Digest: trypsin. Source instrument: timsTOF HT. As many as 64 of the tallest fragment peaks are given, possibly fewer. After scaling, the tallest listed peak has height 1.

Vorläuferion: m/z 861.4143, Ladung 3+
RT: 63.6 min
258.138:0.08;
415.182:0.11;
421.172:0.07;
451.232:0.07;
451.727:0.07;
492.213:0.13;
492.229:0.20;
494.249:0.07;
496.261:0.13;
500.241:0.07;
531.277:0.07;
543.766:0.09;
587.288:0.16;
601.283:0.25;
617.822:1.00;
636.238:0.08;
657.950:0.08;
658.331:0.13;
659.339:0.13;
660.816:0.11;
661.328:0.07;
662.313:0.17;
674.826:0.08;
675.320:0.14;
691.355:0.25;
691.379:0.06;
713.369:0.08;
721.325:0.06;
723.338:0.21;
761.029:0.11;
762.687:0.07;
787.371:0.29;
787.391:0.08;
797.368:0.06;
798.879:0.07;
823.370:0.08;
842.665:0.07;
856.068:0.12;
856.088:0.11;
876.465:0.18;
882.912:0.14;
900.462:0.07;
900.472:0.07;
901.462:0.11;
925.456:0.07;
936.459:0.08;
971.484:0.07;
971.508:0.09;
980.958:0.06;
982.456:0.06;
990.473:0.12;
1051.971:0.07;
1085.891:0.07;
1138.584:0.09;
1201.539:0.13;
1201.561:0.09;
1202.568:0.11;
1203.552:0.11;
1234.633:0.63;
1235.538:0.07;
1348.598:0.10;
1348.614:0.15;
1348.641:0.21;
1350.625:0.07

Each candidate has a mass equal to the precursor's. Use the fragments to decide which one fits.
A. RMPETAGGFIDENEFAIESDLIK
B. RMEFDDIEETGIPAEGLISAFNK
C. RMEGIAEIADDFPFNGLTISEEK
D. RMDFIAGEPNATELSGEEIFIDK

Option C.

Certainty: 99%
Labelled peaks: 492.229 = y4; 876.465 = y8; 1234.633 = y11; 617.822 = y11(2+); 691.355 = y12(2+); 587.288 = b5; 658.331 = b6; 787.371 = b7; 900.462 = b8; 971.508 = b9; 543.766 = b10(2+); 1201.561 = b11; 601.283 = b11(2+); 1348.614 = b12; 674.826 = b12(2+); 723.338 = b13(2+); 797.368 = y14-18(2+); 980.958 = b18-17(2+); 415.182 = internal IADD; 1202.568 = b11 isotope